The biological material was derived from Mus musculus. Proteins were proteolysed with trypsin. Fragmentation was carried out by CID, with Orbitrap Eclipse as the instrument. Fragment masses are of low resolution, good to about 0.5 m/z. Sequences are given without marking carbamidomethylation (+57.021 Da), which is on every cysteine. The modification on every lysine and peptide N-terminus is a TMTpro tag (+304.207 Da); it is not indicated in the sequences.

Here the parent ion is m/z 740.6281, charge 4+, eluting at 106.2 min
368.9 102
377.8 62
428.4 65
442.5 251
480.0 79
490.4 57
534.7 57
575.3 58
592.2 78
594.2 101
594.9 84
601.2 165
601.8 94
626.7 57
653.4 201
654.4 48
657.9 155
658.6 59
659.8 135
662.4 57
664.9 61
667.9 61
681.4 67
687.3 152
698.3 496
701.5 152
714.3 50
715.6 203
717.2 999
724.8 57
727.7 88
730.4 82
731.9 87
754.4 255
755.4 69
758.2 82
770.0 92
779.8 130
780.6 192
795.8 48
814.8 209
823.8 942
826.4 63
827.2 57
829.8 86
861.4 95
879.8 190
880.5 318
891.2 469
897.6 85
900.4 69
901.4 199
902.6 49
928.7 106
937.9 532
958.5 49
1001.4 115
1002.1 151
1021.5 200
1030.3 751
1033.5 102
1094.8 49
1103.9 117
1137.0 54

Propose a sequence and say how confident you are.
{"GAGYTFGQDISETFNHANGLTLVSR": "99%"}

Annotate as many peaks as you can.
575.3 (y5), 664.9 (y12 2+), 715.6 (y13 2+), 779.8 (y14 2+), 823.8 (y15 2+), 937.9 (y17 2+), 1030.3 (y19 2+), 687.3 (y19 3+), 1103.9 (y20 2+), 770.0 (y21 3+), 490.4 (b3), 653.4 (b4), 754.4 (b5), 901.4 (b6), 958.5 (b7), 654.4 (b4 isotope), 755.4 (b5 isotope), 902.6 (b6 isotope)

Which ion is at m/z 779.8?
m/z: 779.8 | Ion: y14 2+ | Description: the last 14 residues (ETFNHANGLTLVSR), charge 2+

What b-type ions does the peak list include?
b3, b4, b5, b6 and b7.

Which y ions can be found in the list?
y5, y12, y13, y14, y15, y17, y19, y20 and y21.